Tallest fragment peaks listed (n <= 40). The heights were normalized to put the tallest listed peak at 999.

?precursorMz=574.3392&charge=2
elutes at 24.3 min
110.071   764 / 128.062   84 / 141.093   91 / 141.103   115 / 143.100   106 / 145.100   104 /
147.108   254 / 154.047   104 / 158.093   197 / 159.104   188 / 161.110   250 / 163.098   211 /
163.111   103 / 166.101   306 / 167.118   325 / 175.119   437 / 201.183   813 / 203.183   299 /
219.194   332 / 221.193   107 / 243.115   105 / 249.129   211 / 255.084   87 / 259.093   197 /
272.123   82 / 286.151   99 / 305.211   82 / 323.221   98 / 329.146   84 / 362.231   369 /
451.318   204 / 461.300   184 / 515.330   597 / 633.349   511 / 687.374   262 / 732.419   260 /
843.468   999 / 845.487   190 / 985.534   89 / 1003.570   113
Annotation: 158.09: y1-17, 175.12: y1, 272.12: int. VGD, 286.15: y3-17, 305.21: whole tag, 362.23: b1, 461.30: b2, 515.33: y5, 633.35: b4, 687.37: y7, 732.42: b5, 845.49: b6
Putative peptide: [iTRAQ8plex]-GVGDVLAGR (almost certain, 99%)
Molecular formula: C42[13C]7H86N15[15N]O15
Calculated mass: 1146.6664 Da
Precursor mass error: -2.2 ppm
Bond coverage: 6 of 8
Observed mass: 1146.664 Da
Stretches of unproven order: G3-D4, A7-G8

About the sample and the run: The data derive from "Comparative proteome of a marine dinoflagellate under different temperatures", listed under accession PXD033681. Species: Prorocentrum donghaiense. Experimental condition: material: cells; medium: K medium in filtered seawater (30 psu); itraq mix: 19, 22, 25 and 28 °C, two biological replicates each. Protease for the digest: trypsin. Instrument and fragmentation method: Q Exactive, HCD.